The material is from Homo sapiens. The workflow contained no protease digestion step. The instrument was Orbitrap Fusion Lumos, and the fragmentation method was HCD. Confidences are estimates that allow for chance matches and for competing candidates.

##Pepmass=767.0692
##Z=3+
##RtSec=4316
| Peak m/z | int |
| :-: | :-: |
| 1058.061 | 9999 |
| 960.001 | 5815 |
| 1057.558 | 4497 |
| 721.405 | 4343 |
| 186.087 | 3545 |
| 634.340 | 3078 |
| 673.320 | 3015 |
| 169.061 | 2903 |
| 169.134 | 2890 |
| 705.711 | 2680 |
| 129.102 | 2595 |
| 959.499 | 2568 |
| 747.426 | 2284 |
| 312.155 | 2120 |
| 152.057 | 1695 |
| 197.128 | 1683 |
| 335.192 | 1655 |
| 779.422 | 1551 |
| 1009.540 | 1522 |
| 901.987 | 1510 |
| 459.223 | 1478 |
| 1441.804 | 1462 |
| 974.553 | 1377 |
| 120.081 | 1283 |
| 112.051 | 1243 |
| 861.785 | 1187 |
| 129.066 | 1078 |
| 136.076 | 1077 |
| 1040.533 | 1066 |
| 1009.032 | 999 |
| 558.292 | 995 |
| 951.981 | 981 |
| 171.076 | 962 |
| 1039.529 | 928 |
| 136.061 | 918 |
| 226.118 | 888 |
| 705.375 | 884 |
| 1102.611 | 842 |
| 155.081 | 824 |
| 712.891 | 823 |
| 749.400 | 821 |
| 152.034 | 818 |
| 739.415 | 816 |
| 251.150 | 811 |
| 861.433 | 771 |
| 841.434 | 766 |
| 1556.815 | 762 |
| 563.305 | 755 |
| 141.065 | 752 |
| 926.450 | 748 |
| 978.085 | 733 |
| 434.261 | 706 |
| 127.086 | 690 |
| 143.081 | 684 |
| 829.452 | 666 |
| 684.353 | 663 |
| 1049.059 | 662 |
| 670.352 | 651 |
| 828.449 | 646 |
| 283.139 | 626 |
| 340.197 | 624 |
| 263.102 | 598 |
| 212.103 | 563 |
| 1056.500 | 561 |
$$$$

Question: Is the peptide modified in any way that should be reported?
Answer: None.

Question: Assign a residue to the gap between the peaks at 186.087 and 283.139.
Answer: The spacing comes out at 97.052. That corresponds to proline (P), residue mass 97.053.

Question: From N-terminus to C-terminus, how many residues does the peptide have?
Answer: 21 residues.

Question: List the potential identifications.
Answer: GQPVDFVDPNKQNLIAEVSTK - 99%

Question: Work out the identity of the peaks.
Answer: 120.081 imm(F) | 129.102 y1-H2O | 169.061 b2-NH3 | 186.087 b2 | 283.139 b3 | 312.155 internal PVD | 335.192 y3 | 340.197 internal PNK | 434.261 y4 | 459.223 internal PVDF | 558.292 internal PVDFV | 563.305 y5 | 634.340 y6 | 673.320 internal PVDFVD | 705.375 y19(3+) | 712.891 y13-NH3(2+) | 721.405 y13(2+) | 747.426 y7 | 828.449 y15(2+) | 901.987 y16(2+) | 959.499 y17(2+) | 960.001 y17(2+) iso1 | 974.553 y9 | 1009.032 y18(2+) | 1009.540 y18(2+) iso1 | 1057.558 y19(2+) | 1058.061 y19(2+) iso1 | 1102.611 y10 | 1441.804 y13 | 1556.815 y14